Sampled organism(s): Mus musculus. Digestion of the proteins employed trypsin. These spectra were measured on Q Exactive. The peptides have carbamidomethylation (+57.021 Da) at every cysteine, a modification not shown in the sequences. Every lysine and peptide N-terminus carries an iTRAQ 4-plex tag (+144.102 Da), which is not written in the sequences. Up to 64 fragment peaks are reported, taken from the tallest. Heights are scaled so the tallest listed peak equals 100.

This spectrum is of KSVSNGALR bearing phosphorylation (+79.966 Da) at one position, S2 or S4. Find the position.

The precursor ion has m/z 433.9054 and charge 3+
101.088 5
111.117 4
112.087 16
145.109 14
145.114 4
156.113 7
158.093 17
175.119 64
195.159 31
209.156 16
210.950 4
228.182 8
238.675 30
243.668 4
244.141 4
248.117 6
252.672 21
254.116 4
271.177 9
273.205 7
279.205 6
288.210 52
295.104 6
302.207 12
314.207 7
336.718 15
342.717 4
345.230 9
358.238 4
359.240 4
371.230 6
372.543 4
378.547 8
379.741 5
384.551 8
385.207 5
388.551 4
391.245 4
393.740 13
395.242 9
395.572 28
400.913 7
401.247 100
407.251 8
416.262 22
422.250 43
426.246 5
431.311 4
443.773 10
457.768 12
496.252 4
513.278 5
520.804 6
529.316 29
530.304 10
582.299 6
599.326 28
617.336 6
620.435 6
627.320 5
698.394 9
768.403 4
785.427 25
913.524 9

The modification is located at S4, i.e. KSVS[+79.9663]NGALR. Ion evidence (b2^2+ at 252.672 and b3^2+ at 302.207) fits S4, not S2.

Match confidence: 0.98
Fragment annotation: precursor-98^3+ (401.247); y1 (175.119); b6-98^2+ (422.250); y6-98 (599.326); y8-98 (785.427); y4 (416.262); b2^2+ (252.672); y1-17 (158.093); b1^2+ (209.156); Imm-R-17 (112.087); b4-98^2+ (336.718); whole tag (145.109); b5-98^2+ (393.740); b3^2+ (302.207); b7-98^2+ (457.768); y5 (530.304); y2-17 (271.177); y7-98 (698.394); y5-17 (513.278); y3 (359.240); b2-18^2+ (243.668)